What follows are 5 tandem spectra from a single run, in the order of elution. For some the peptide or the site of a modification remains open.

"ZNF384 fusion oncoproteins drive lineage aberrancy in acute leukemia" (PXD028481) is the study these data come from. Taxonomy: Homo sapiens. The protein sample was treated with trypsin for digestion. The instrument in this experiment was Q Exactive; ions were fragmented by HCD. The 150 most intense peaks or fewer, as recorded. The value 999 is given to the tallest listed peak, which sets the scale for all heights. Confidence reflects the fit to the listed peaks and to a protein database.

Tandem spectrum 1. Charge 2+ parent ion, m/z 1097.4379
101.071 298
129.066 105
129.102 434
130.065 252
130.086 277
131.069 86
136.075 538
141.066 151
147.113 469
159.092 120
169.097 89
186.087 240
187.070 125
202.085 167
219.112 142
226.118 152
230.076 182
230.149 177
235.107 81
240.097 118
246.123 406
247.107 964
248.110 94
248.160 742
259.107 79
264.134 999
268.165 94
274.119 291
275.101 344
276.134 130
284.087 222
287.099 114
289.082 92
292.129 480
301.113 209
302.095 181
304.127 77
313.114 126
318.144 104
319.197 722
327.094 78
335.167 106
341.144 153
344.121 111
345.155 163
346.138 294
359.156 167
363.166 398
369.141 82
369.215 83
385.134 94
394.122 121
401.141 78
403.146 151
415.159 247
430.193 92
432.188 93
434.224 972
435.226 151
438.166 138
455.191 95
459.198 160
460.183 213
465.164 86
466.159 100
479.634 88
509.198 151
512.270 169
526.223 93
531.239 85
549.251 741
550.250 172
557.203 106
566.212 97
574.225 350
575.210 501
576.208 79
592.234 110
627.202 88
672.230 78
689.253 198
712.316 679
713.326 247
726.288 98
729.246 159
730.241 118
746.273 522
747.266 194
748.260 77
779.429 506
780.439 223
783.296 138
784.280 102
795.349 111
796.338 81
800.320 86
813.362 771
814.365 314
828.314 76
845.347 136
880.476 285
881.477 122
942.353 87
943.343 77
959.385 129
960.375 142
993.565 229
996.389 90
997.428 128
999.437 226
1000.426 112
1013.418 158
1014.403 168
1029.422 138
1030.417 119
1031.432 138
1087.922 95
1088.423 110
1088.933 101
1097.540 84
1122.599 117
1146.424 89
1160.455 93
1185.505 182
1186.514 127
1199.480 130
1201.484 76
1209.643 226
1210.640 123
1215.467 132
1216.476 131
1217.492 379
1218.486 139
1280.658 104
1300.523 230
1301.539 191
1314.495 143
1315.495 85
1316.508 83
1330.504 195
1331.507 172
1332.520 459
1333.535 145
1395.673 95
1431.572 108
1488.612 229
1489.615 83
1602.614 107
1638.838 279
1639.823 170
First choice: QYANDNGVDGEW(+31.99)TYDDATK (90%)
Interpreted peaks: 147.11 = y1 | 248.16 = y2 | 319.20 = y3 | 434.22 = y4 | 549.25 = y5 | 712.32 = y6 | 813.36 = y7 | 1031.43 = y8 | 1217.49 = y10 | 1332.52 = y11 | 1488.61 = y13 | 292.13 = b2 | 363.17 = b3 | 592.23 = b5 | 129.10 = y1-H2O | 130.09 = y1-NH3 | 230.15 = y2-H2O | 531.24 = y5-H2O | 795.35 = y7-H2O | 796.34 = y7-NH3 | 1013.42 = y8-H2O | 1014.40 = y8-NH3 | 1199.48 = y10-H2O | 274.12 = b2-H2O | 275.10 = b2-NH3 | 345.16 = b3-H2O | 346.14 = b3-NH3 | 459.20 = b4-H2O | 460.18 = b4-NH3 | 574.23 = b5-H2O | 575.21 = b5-NH3 | 689.25 = b6-NH3 | 746.27 = b7-NH3 | 845.35 = b8-NH3 | 959.39 = b9-H2O | 960.38 = b9-NH3 | 1146.42 = b11-NH3 | 101.07 = a1 | 264.13 = a2 | 335.17 = a3 | 186.09 = AN internal | 187.07 = GE internal | 230.08 = ND internal | 235.11 = YA internal | 284.09 = DGE-H2O internal | 287.10 = DNG internal | 301.11 = AND internal | 302.10 = DGE internal | 344.12 = NDN internal | 394.12 = YDD internal | 401.14 = NDNG internal | 403.15 = DDAT internal | 415.16 = ANDN internal | 465.16 = YDDA internal | 136.08 = Y immonium | 159.09 = W immonium | 435.23 = y4 isotope | 550.25 = y5 isotope | 713.33 = y6 isotope | 814.37 = y7 isotope | 1218.49 = y10 isotope | 1489.62 = y13 isotope

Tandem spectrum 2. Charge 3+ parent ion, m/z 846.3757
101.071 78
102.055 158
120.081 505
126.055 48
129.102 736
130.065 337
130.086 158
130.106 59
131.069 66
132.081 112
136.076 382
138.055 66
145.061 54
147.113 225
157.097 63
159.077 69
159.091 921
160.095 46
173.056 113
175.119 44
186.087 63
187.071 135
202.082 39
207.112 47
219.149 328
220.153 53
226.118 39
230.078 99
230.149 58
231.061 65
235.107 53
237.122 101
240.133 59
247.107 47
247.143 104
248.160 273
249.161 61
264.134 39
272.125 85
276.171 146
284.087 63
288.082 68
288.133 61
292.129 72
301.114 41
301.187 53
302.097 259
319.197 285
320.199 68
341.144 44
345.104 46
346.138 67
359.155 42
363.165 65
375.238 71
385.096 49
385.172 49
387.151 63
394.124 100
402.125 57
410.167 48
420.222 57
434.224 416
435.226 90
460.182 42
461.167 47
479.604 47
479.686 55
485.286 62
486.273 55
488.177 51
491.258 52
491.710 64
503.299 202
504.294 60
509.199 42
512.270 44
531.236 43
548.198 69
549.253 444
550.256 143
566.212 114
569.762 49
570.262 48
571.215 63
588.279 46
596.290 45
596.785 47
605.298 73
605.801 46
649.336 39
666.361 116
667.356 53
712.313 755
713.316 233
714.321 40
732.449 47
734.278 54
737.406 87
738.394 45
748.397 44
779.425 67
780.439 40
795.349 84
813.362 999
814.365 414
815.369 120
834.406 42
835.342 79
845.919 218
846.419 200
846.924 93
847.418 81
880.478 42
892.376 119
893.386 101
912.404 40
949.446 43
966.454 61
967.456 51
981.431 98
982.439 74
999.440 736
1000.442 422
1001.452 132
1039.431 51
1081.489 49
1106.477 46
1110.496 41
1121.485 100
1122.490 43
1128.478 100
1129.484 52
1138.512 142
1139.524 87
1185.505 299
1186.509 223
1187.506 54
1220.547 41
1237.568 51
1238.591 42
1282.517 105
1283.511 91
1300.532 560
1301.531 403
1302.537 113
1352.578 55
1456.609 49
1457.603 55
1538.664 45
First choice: VFKQYANDN(+0.98)GVDGEWTYDDATK (90%) / VFKQYAN(+0.98)DNGVDGEWTYDDATK (5%)
Localization is not certain.
Interpreted peaks under the best match: 147.11 = y1 | 248.16 = y2 | 319.20 = y3 | 434.22 = y4 | 549.25 = y5 | 712.31 = y6 | 813.36 = y7 | 999.44 = y8 | 1128.48 = y9 | 1185.51 = y10 | 1300.53 = y11 | 1456.61 = y13 | 247.14 = b2 | 375.24 = b3 | 503.30 = b4 | 666.36 = b5 | 1081.49 = b9 | 1138.51 = b10 | 569.76 = b10^2 | 1538.66 = b14 | 129.10 = y1-H2O | 130.09 = y1-NH3 | 230.15 = y2-H2O | 301.19 = y3-H2O | 531.24 = y5-H2O | 795.35 = y7-H2O | 981.43 = y8-H2O | 491.71 = y8-NH3^2 | 1282.52 = y11-H2O | 485.29 = b4-H2O | 486.27 = b4-NH3 | 649.34 = b5-NH3 | 834.41 = b7-NH3 | 949.45 = b8-NH3 | 1121.49 = b10-NH3 | 1220.55 = b11-NH3 | 219.15 = a2 | 145.06 = N(+0.98)G-CO internal | 157.10 = GV internal | 159.08 = GE-CO internal | 173.06 = N(+0.98)G internal | 186.09 = AN internal | 187.07 = GE internal | 202.08 = ND-CO internal | 207.11 = YA-CO internal | 230.08 = ND internal | 231.06 = DN(+0.98) internal | 235.11 = YA internal | 264.13 = QY-CO internal | 272.13 = N(+0.98)GV internal | 276.17 = FK internal | 284.09 = DGE-H2O internal | 288.08 = DN(+0.98)G internal | 288.13 = WT internal | 292.13 = QY internal | 301.11 = AND internal | 302.10 = DGE internal | 345.10 = NDN(+0.98) internal | 363.17 = QYA internal | 387.15 = DN(+0.98)GV internal | 394.12 = YDD internal | 402.13 = NDN(+0.98)G internal | 420.22 = KQY internal | 488.18 = DGEW internal | 491.26 = KQYA internal | 101.07 = Q immonium | 102.06 = E immonium | 120.08 = F immonium | 136.08 = Y immonium | 159.09 = W immonium | 130.11 = y1-H2O isotope | 160.10 = W immonium isotope | 220.15 = a2 isotope | 249.16 = y2 isotope | 320.20 = y3 isotope | 435.23 = y4 isotope | 550.26 = y5 isotope | 570.26 = b10^2 isotope | 713.32 = y6 isotope | 714.32 = y6 2nd isotope | 814.37 = y7 isotope | 815.37 = y7 2nd isotope | 982.44 = y8-H2O isotope | 1000.44 = y8 isotope | 1001.45 = y8 2nd isotope | 1122.49 = b10-NH3 isotope | 1129.48 = y9 isotope | 1139.52 = b10 isotope | 1186.51 = y10 isotope | 1187.51 = y10 2nd isotope | 1283.51 = y11-H2O isotope | 1301.53 = y11 isotope | 1302.54 = y11 2nd isotope | 1457.60 = y13 isotope

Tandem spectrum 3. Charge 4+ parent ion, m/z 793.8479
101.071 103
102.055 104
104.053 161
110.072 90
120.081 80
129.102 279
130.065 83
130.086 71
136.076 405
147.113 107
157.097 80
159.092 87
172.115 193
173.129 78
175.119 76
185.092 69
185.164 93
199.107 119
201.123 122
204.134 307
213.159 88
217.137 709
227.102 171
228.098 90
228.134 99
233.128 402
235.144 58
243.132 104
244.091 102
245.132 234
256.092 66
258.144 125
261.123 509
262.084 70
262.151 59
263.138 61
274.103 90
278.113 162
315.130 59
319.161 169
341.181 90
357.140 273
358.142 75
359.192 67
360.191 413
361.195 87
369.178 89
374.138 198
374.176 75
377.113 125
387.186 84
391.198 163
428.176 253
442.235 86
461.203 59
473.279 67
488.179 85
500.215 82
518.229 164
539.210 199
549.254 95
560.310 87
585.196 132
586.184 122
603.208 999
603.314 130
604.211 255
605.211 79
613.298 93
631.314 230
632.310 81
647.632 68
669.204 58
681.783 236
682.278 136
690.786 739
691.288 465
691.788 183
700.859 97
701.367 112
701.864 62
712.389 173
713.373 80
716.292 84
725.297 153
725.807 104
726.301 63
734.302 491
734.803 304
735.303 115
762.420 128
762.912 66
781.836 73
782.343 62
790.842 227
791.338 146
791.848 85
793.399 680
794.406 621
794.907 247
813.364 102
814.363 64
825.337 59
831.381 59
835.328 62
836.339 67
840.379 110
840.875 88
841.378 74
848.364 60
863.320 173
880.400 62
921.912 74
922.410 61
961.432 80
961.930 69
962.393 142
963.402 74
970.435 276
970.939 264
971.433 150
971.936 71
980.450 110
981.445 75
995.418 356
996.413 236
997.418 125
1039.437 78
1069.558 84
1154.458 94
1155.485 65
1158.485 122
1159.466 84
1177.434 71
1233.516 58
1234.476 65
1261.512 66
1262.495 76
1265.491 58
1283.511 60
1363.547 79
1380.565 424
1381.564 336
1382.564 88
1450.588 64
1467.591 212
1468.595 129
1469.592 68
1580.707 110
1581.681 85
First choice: MLESGLPEM(+15.99)NDPYVLSPEDD(-18.01)DDHQKDGK (25%) / MLESGLPEM(+15.99)NDPYVLSPEDDD(-18.01)DHQKDGK (25%) / MLESGLPEM(+15.99)NDPYVLSPEDDDD(-18.01)HQKDGK (25%) / MLESGLPEM(+15.99)NDPYVLSPED(-18.01)DDDHQKDGK (5%)
Localization is not certain.
Interpreted peaks under the best match: 147.11 = y1 | 204.13 = y2 | 319.16 = y3 | 1039.44 = y9 | 1154.46 = y10 | 1283.51 = y11 | 1380.57 = y12 | 690.79 = y12^2 | 1467.59 = y13 | 734.30 = y13^2 | 790.84 = y14^2 | 840.38 = y15^2 | 921.91 = y16^2 | 970.44 = y17^2 | 1158.49 = y20^2 | 245.13 = b2 | 374.18 = b3 | 461.20 = b4 | 518.23 = b5 | 631.31 = b6 | 1233.52 = b11 | 1363.55 = b24^2 | 129.10 = y1-H2O | 130.09 = y1-NH3 | 1265.49 = y11-H2O | 681.78 = y12-H2O^2 | 1450.59 = y13-NH3 | 725.30 = y13-H2O^2 | 781.84 = y14-H2O^2 | 831.38 = y15-H2O^2 | 961.43 = y17-H2O^2 | 500.22 = b5-H2O | 613.30 = b6-H2O | 217.14 = a2 | 603.31 = a6 | 256.09 = ESG-H2O internal | 258.14 = SGL internal | 274.10 = ESG internal | 360.19 = PYV internal | 374.14 = PEM(+15.99) internal | 377.11 = M(+15.99)ND internal | 387.19 = LESG internal | 473.28 = PYVL internal | 488.18 = PEM(+15.99)N internal | 560.31 = PYVLS internal | 603.21 = PEM(+15.99)ND internal | 669.20 = PEDD(-18.01)DD internal | 101.07 = Q immonium | 102.06 = E immonium | 104.05 = M immonium | 110.07 = H immonium | 136.08 = Y immonium | 361.20 = PYV internal isotope | 604.21 = PEM(+15.99)ND internal isotope | 605.21 = PEM(+15.99)ND internal 2nd isotope | 691.29 = y12^2 isotope | 691.79 = y12^2 2nd isotope | 734.80 = y13^2 isotope | 735.30 = y13^2 2nd isotope | 782.34 = y14-H2O^2 isotope | 791.34 = y14^2 isotope | 840.88 = y15^2 isotope | 841.38 = y15^2 2nd isotope | 922.41 = y16^2 isotope | 961.93 = y17-H2O^2 isotope | 970.94 = y17^2 isotope | 971.43 = y17^2 2nd isotope | 971.94 = y17^2 3rd isotope | 1381.56 = y12 isotope | 1382.56 = y12 2nd isotope | 1468.60 = y13 isotope | 1469.59 = y13 2nd isotope

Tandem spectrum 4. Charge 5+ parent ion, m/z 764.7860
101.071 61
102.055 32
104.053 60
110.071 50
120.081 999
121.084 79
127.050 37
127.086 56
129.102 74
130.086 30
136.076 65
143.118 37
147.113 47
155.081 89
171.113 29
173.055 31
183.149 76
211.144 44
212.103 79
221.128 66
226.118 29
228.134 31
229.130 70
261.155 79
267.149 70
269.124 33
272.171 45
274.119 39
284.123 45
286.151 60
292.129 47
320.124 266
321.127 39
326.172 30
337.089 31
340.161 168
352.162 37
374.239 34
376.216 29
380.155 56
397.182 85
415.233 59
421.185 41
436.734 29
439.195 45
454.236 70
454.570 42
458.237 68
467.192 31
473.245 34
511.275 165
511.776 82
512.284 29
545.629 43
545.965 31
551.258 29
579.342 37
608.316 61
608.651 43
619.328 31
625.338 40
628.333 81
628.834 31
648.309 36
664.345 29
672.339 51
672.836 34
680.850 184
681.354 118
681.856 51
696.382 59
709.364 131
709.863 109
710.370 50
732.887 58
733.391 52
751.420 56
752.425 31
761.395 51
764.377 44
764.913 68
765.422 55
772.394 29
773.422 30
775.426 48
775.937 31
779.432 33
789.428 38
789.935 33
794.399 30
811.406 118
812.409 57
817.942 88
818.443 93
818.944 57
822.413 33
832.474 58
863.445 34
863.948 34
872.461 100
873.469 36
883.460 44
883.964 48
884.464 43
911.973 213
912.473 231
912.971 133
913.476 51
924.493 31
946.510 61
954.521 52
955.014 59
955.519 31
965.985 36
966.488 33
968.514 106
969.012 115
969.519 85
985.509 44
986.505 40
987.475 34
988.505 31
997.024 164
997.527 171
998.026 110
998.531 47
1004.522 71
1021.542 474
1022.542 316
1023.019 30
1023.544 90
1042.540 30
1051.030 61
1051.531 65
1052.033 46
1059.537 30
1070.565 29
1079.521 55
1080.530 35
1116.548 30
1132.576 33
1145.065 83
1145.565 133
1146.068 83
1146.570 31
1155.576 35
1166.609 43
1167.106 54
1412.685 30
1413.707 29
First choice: GDFFPPERPQQLPHGLGGIGMGLGPGGQPIDANHLNK isolated at M+1 (85%)
Interpreted peaks: 147.11 = y1 | 261.16 = y2 | 374.24 = y3 | 625.34 = y5 | 696.38 = y6 | 811.41 = y7 | 924.49 = y8 | 1021.54 = y9 | 511.28 = y9^2 | 680.85 = y13^2 | 454.24 = y13^3 | 709.36 = y14^2 | 473.25 = y14^3 | 1155.58 = y24^2 | 883.46 = y27^3 | 173.06 = b2 | 320.12 = b3 | 467.19 = b4 | 1412.69 = b12 | 965.99 = b18^2 | 1051.03 = b20^2 | 1116.55 = b21^2 | 1145.07 = b22^2 | 129.10 = y1-H2O | 130.09 = y1-NH3 | 608.32 = y5-NH3 | 1004.52 = y9-NH3 | 1132.58 = y10-NH3 | 672.34 = y13-NH3^2 | 292.13 = a3 | 439.20 = a4 | 127.09 = GP-CO internal | 143.12 = GL-CO internal | 155.08 = GP internal | 171.11 = GL internal | 183.15 = LP-CO internal | 211.14 = LP internal | 212.10 = GPG internal | 226.12 = PQ internal | 228.13 = LN internal | 269.12 = GPGG internal | 286.15 = ER internal | 326.17 = PID internal | 340.16 = PGGQ internal | 648.31 = PIDANH internal | 101.07 = Q immonium | 102.06 = E immonium | 104.05 = M immonium | 110.07 = H immonium | 120.08 = F immonium | 121.08 = F immonium isotope | 321.13 = b3 isotope | 454.57 = y13^3 isotope | 511.78 = y9^2 isotope | 672.84 = y13-NH3^2 isotope | 681.35 = y13^2 isotope | 681.86 = y13^2 2nd isotope | 709.86 = y14^2 isotope | 710.37 = y14^2 2nd isotope | 812.41 = y7 isotope | 966.49 = b18^2 isotope | 1022.54 = y9 isotope | 1023.54 = y9 2nd isotope | 1051.53 = b20^2 isotope | 1052.03 = b20^2 2nd isotope | 1145.57 = b22^2 isotope | 1146.07 = b22^2 2nd isotope | 1146.57 = b22^2 3rd isotope

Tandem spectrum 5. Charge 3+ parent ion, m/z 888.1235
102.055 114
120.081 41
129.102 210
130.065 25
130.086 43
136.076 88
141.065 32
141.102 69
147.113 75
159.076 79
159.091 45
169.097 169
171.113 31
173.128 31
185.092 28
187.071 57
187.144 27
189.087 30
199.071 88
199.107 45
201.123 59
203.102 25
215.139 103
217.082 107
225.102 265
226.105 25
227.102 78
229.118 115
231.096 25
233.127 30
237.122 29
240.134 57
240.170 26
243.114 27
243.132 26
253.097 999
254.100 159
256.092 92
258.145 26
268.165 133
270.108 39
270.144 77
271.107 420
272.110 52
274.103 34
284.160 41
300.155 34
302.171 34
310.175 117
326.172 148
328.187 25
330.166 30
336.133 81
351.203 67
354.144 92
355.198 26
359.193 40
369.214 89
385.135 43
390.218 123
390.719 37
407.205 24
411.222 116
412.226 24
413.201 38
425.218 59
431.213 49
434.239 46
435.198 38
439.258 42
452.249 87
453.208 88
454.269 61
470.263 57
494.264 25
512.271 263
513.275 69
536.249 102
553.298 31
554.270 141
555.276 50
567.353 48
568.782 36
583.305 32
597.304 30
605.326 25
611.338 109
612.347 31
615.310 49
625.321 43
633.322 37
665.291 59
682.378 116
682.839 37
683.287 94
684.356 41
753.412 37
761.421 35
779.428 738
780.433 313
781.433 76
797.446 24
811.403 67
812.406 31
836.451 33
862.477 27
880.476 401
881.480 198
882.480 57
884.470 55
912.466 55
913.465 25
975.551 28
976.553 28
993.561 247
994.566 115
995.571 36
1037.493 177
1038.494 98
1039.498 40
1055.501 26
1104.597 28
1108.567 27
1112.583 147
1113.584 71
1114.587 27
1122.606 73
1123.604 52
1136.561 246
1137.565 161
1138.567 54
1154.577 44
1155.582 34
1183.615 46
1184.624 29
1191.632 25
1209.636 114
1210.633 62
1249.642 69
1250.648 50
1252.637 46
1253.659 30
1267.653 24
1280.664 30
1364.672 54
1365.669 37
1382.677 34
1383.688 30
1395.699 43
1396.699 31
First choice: TFTVTEKPEVIDASELTPAVTTYK plus a sodium ion in place of a proton (+21.982 Da), site not determined (90%)
Interpreted peaks: 147.11 = y1 | 310.18 = y2 | 411.22 = y3 | 512.27 = y4 | 611.34 = y5 | 682.38 = y6 | 779.43 = y7 | 390.22 = y7^2 | 880.48 = y8 | 993.56 = y9 | 1122.61 = y10 | 1209.64 = y11 | 605.33 = y11^2 | 1280.66 = y12 | 1395.70 = y13 | 1055.50 = b9 | 1154.58 = b10 | 1267.65 = b11 | 1382.68 = b12 | 129.10 = y1-H2O | 130.09 = y1-NH3 | 494.26 = y4-H2O | 761.42 = y7-H2O | 975.55 = y9-H2O | 1104.60 = y10-H2O | 1191.63 = y11-H2O | 811.40 = b7-H2O | 1037.49 = b9-H2O | 1136.56 = b10-H2O | 568.78 = b10-H2O^2 | 1249.64 = b11-H2O | 625.32 = b11-H2O^2 | 1364.67 = b12-H2O | 682.84 = b12-H2O^2 | 256.09 = DAS-H2O internal | 268.17 = PAV internal | 270.14 = TPA internal | 274.10 = DAS internal | 284.16 = TVT-H2O internal | 300.16 = IDA internal | 302.17 = TVT internal | 326.17 = PEV internal | 328.19 = VID internal | 330.17 = SEL internal | 355.20 = KPE internal | 369.21 = TPAV internal | 431.21 = SELT internal | 439.26 = PEVI internal | 454.27 = KPEV internal | 470.26 = PAVTT internal | 633.32 = PAVTTY internal | 102.06 = E immonium | 120.08 = F immonium | 136.08 = Y immonium | 390.72 = y7^2 isotope | 412.23 = y3 isotope | 513.28 = y4 isotope | 612.35 = y5 isotope | 780.43 = y7 isotope | 781.43 = y7 2nd isotope | 812.41 = b7-H2O isotope | 881.48 = y8 isotope | 882.48 = y8 2nd isotope | 976.55 = y9-H2O isotope | 994.57 = y9 isotope | 995.57 = y9 2nd isotope | 1038.49 = b9-H2O isotope | 1039.50 = b9-H2O 2nd isotope | 1123.60 = y10 isotope | 1137.57 = b10-H2O isotope | 1138.57 = b10-H2O 2nd isotope | 1155.58 = b10 isotope | 1210.63 = y11 isotope | 1250.65 = b11-H2O isotope | 1365.67 = b12-H2O isotope | 1383.69 = b12 isotope | 1396.70 = y13 isotope